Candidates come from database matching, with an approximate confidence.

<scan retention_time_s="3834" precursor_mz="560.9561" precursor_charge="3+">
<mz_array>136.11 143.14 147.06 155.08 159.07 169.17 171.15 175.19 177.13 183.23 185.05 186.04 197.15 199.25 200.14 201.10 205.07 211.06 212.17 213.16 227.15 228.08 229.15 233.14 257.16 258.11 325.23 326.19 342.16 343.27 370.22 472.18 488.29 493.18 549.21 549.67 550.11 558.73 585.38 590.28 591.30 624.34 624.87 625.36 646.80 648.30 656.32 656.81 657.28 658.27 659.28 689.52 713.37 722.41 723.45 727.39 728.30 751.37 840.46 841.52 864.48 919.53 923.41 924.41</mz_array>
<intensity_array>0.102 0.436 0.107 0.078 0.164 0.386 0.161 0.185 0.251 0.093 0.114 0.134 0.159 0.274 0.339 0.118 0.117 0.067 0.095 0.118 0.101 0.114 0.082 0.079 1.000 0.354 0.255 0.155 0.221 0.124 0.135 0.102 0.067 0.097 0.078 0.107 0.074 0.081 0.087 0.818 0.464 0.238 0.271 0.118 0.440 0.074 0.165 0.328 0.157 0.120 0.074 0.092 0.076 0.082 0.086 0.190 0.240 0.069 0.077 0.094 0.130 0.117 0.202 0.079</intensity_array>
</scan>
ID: AANIPVQM[Oxidation]LHPGFNR
Probability correct: 99%
Modified residues: oxidation on M8
Formula: C74H117N23O20S
Monoisotopic mass: 1679.8566 Da
Mass error: -6.0 ppm
Cleavages seen: 8 of 14
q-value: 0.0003
Organism: Prymnesium parvum
Observed mass: 1679.846 Da
Order not fixed by the main ion series: P5-M8, G12-N14
Annotated peaks: 143.14 b2+ | 175.19 y1+ | 257.16 b3+ | 370.22 b4+ | 493.18 y4+ | 590.28 y5+ | 656.81 y11++ | 713.37 y12++ | 727.39 y6+ | 840.46 y7+ | 841.52 b8+

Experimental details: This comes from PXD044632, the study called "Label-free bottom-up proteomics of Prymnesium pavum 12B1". Source species: Prymnesium parvum. Sample conditions: strain: 12B1; material: lyophilized cell pellet; extract: tryptic peptides (urea/SDS lysate). The digesting enzyme was trypsin. Note that the data were acquired on Orbitrap Fusion with HCD fragmentation. The fragment scans are low resolution (about ±0.5 m/z).